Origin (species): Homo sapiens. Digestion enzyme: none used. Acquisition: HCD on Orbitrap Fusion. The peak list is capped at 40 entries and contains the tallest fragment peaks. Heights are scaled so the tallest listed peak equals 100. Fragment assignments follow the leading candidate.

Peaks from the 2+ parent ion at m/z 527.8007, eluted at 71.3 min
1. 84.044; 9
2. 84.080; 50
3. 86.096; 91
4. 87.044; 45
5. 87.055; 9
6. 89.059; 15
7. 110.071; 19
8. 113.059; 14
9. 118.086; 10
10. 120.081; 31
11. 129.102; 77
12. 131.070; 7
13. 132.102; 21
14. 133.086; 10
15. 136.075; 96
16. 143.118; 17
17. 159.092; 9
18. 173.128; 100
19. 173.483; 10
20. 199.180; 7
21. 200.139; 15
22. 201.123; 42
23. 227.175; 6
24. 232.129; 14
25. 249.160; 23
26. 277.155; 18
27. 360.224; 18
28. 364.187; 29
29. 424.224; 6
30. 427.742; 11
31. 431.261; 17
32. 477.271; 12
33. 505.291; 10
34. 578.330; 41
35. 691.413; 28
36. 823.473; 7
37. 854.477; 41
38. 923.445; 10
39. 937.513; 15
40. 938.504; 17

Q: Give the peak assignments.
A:
* 84.08 = imm. K-NH3
* 86.10 = imm. L/I
* 87.06 = imm. N
* 118.09 = y1+
* 120.08 = imm. F
* 136.08 = imm. Y
* 173.13 = a2+
* 200.14 = internal AK
* 201.12 = b2+
* 232.13 = y2+
* 249.16 = internal LY-CO
* 277.16 = internal LY
* 360.22 = y3+
* 364.19 = b3+
* 424.22 = internal YLF
* 427.74 = y7++
* 431.26 = y4+
* 477.27 = b4+
* 578.33 = y5+
* 691.41 = y6+
* 823.47 = b7+
* 854.48 = y7+
* 937.51 = b8+

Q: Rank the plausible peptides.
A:
* SLYLFAKNV (0.99)

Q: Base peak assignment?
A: What appears at m/z 173.128 is a2+, namely the first 2 residues (SL), charge 1+, minus CO.

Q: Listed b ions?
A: b2, b3, b4, b7 and b8.